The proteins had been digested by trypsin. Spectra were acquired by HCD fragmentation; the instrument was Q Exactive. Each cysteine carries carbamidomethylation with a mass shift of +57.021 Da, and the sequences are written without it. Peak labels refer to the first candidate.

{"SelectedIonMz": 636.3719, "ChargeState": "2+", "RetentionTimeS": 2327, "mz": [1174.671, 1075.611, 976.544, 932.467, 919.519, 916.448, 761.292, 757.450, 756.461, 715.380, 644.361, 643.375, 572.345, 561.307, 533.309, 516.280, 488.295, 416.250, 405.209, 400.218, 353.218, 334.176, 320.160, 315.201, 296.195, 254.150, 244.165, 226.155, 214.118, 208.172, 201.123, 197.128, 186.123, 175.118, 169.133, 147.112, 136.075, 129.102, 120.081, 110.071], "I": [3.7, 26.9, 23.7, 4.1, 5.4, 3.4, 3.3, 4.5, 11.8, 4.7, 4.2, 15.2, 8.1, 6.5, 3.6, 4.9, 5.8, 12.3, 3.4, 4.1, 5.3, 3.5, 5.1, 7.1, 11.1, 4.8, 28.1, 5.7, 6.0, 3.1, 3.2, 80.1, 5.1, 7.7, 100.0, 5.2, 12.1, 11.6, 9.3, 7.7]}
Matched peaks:
129.10  y1-H2O
136.08  imm Y
147.11  y1
169.13  a2
197.13  b2
201.12  internal-VT
226.16  y2-H2O
244.17  y2
296.20  b3
315.20  y3
320.16  internal-VGY
334.18  internal-GYI
353.22  b4
405.21  internal-GYIA
416.25  y4
516.28  b5
643.38  y7
756.46  y8
919.52  y9
976.54  y10
1075.61  y11
1174.67  y12
Best match: PVVGYIAGVTAPK
Chance of being right: 0.99
Also possible: none in contention
Mods: none | Monoisotopic mass: 1270.7285 Da | Cleavages seen: 10 of 12 | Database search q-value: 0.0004 | Observed mass: 1270.729 Da | Stretches of unproven order: A7-V9